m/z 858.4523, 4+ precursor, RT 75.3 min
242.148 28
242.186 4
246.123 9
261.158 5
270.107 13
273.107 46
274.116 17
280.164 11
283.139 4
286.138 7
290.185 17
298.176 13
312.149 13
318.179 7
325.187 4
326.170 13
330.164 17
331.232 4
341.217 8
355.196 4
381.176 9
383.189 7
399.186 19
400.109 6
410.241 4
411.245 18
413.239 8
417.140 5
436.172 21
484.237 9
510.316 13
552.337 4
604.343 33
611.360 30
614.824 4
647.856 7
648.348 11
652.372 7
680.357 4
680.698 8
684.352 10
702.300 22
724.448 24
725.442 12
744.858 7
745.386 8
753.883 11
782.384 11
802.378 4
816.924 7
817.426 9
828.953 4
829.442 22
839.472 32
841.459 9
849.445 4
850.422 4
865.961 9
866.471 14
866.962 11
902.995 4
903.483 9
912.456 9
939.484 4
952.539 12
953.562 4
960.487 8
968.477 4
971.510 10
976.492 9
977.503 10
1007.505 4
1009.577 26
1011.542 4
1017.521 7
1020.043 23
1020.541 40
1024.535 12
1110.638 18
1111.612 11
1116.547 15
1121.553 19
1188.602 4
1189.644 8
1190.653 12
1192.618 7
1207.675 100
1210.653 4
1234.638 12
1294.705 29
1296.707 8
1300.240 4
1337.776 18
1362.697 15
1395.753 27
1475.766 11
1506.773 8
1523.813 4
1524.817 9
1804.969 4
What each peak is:
internal NPA	283.139
internal TSP	286.138
internal PDI	326.170
b3	330.164
b4-H2O	399.186
internal PALQ	410.241
y3	411.245
internal WDD	417.140
internal PTGLD	484.237
y4	510.316
internal PDILL	552.337
y11++	604.343
y5	611.360
y12++	647.856
y6	724.448
y7	839.472
y17++	902.995
y9	1009.577
y11-NH3	1190.653
y11	1207.675
y12	1294.705
y13	1395.753
y14-NH3	1506.773
y14	1523.813
y17	1804.969
Sequence: DITSWDDPDILLKNPALQTSPTGLDITVVHR [90%]
Modifications: none
Elemental formula: C152H244N40O50
Matched intensity: 36%
Cleavages seen: 12 of 30
Protein: PBP domain-containing protein (PTTT1_LOCUS46460, A0A8J9SEY6)
Precursor neutral mass: 3429.780 Da
Residues the ladder does not order: D1-T3, S4-N14, P15-L17, P21-T22, G23-L24, V29-R31

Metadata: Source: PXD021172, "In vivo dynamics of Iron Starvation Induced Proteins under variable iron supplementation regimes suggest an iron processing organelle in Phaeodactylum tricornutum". Taxon: Phaeodactylum tricornutum. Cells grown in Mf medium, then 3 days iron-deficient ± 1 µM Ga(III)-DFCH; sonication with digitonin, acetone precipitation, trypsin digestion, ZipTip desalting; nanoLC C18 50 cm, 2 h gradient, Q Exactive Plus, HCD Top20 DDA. Peptides were produced with trypsin as the protease. Mass spectrometer used: Q Exactive Plus.